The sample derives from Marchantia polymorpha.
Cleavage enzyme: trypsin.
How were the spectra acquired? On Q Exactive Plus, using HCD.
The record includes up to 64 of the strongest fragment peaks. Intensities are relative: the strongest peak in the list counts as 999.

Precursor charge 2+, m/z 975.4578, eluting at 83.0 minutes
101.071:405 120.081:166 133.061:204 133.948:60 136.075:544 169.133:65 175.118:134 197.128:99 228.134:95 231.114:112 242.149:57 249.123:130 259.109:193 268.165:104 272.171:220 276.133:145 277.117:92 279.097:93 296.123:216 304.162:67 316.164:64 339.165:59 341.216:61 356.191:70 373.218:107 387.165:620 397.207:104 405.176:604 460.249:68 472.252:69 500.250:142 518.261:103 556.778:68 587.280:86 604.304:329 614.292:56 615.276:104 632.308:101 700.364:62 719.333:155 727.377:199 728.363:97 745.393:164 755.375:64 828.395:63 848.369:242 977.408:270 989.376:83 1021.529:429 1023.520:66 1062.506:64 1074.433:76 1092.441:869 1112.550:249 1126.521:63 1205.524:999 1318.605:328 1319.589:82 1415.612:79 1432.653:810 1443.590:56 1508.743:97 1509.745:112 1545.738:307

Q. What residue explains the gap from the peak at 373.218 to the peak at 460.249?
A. The residue mass of serine (S) is 87.032, which matches the gap of 87.031.

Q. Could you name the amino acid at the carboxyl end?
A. R (arginine).

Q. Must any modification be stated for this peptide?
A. None to report.

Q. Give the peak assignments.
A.
175.118 → y1 +R
272.171 → y2 +P
373.218 → y3 +T
460.249 → y4 +S
604.304 → y6 +GS
719.333 → y7 +D
848.369 → y8 +E
977.408 → y9 +E
1092.441 → y10 +D
1205.524 → y11 +L
1318.605 → y12 +L
1432.653 → y13 +N
1545.738 → y14 +I
277.117 → b2 +EF
405.176 → b3 +Q
518.261 → b4 +I
632.308 → b5 +N
745.393 → b6 +L
356.191 → y3-NH3
587.280 → y6-NH3
1074.433 → y10-H2O
1415.612 → y13-NH3
828.395 → y15-H2O++
259.109 → b2-H2O
387.165 → b3-H2O
500.250 → b4-H2O
614.292 → b5-H2O
615.276 → b5-NH3
727.377 → b6-H2O
728.363 → b6-NH3
249.123 → a2
228.134 → internal-IN
242.149 → internal-QI
276.133 → internal-FQ
341.216 → internal-INL
101.071 → imm Q
120.081 → imm F

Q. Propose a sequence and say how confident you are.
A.
1) EFQINLLDEEDGSSTPR, 99%

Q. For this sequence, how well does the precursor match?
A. Theoretical m/z = 975.4580, thus error = -0.2 ppm.